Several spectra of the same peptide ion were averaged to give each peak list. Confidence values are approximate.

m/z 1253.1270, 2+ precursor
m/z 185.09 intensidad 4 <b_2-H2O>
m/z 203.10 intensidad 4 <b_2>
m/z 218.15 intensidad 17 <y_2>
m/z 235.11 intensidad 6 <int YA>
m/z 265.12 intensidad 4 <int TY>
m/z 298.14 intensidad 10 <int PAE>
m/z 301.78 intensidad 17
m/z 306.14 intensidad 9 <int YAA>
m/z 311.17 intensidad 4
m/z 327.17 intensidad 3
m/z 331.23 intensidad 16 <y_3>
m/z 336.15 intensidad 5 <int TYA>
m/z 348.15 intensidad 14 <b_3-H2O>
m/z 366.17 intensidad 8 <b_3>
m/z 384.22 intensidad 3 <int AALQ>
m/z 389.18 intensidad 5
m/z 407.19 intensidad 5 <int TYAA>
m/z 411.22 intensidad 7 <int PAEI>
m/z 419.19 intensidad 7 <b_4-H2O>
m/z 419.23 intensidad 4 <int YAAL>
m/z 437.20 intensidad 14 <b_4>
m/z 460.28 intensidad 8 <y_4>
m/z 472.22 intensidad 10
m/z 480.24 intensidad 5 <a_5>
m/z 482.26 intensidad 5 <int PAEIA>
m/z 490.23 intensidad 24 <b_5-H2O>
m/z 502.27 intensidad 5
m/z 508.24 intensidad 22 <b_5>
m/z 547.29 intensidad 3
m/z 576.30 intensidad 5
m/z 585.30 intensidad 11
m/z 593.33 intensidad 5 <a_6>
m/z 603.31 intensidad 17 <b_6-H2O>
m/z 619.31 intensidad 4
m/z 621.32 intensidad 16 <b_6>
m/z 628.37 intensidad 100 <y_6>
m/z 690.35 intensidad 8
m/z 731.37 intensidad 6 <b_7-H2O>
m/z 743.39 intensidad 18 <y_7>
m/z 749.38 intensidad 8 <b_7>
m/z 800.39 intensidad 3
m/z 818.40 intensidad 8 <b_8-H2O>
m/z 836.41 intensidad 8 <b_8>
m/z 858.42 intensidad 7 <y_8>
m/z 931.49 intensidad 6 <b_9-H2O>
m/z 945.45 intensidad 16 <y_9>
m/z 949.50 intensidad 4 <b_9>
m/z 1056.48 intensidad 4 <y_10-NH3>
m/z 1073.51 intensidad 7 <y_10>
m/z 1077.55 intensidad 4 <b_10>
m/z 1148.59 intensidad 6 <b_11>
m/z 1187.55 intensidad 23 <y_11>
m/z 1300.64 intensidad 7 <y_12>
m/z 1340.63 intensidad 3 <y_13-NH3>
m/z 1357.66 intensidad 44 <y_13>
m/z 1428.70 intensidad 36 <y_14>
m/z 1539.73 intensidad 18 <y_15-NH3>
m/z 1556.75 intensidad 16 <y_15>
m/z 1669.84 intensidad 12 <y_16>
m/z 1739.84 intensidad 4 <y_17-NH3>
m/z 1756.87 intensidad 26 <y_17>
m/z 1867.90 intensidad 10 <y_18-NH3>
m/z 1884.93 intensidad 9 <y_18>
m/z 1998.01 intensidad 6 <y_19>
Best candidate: TTYAALQSLQAGLNQSDDPAEIAK
ID confidence: 0.99
PTMs: none
Elemental formula: C107H173N29O40
Explained intensity: 89%
Taxon: Escherichia coli
Stretches of unproven order: P19-A20, A23-K24

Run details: The sample was sourced from Escherichia coli. Fragmented using HCD.